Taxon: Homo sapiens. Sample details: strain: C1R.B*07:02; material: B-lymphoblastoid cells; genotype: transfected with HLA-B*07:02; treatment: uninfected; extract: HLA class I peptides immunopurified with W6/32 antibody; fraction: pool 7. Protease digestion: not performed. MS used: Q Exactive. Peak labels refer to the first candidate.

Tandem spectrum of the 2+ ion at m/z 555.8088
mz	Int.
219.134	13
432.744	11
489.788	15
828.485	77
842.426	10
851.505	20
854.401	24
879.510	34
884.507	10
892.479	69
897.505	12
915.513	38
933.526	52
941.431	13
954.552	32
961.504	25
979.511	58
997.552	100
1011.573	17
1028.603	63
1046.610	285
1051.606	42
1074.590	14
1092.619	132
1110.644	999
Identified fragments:
219.134  y2
828.485  b7-64
892.479  b7
915.513  b8-64
961.504  b8-18
979.511  b8
Candidates, best first:
1) (-17.03)-QVM(+15.99)KRIHSL (very likely)
Modified residues: cyclisation to pyroglutamate on the N-terminus and oxidation on M3; Monoisotopic mass: 1109.6015 Da; Backbone bonds with an ion: 2 of 8; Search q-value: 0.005; Protein: Probable ATP-dependent RNA helicase DDX60 (DDX60, Q8IY21); Organism: Homo sapiens; Measured neutral mass: 1109.603 Da